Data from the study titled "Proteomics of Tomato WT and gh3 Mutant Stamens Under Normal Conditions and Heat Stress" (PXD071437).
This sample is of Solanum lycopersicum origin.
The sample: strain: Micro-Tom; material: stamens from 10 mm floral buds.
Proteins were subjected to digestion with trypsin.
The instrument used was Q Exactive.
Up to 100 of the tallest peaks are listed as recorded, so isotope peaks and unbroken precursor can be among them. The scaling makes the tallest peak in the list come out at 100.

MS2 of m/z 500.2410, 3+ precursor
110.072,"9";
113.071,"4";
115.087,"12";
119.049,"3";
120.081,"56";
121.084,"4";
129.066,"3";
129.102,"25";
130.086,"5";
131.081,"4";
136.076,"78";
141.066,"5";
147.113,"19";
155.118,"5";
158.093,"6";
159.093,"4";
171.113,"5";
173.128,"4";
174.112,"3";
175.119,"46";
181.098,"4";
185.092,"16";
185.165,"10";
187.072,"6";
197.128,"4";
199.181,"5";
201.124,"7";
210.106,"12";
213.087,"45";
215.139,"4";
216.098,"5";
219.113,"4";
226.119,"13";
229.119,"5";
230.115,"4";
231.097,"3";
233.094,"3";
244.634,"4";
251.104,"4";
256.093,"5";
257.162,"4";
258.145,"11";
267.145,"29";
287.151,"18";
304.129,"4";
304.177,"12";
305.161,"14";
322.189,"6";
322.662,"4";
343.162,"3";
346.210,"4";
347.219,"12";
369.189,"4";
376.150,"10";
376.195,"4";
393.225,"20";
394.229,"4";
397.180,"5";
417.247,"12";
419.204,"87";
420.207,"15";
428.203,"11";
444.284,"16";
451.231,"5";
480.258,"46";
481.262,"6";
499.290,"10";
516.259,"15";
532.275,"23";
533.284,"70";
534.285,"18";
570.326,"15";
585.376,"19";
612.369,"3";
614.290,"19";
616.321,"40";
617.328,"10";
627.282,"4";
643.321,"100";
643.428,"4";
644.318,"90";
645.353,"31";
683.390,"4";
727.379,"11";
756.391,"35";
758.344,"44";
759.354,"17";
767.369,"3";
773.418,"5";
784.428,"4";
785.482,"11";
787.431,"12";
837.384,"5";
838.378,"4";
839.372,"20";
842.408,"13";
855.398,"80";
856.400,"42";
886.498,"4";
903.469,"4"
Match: FRDPQPDYSAFR (almost certain)
Modified residues: none; Elemental formula: C68H95N19O20; Explained intensity: 54%; Backbone bonds with an ion: 10 of 11; Source protein: Purple acid phosphatase (A0A3Q7JSD6); Position in protein: 397-408; Organism: Solanum lycopersicum; Measured neutral mass: 1497.701 Da; Residues the ladder does not order: F1-R2
Assignments:
mz,ion
643.32,y5
419.20,b3
855.40,y7
136.08,Y immonium
120.08,F immonium
480.26,y4
175.12,y1
213.09,internal DP
758.34,y6
856.40,y7 M+1
839.37,b7-NH3
393.23,y3
287.15,b2-NH3
759.35,y6 M+1
185.09,internal DP-CO
516.26,b4
420.21,b3 M+1
305.16,y2-NH3
226.12,internal PQ
304.18,b2
210.11,b3(2+)
428.20,y7(2+)
376.15,internal PDY
481.26,y4 M+1
158.09,y1-NH3
322.19,y2
837.38,y7-H2O
627.28,b5-NH3
121.08,F immonium M+1
251.10,internal YS
219.11,internal AF
322.66,b5(2+)
369.19,internal RDP
376.20,y3-NH3
394.23,y3 M+1
233.09,internal YS-H2O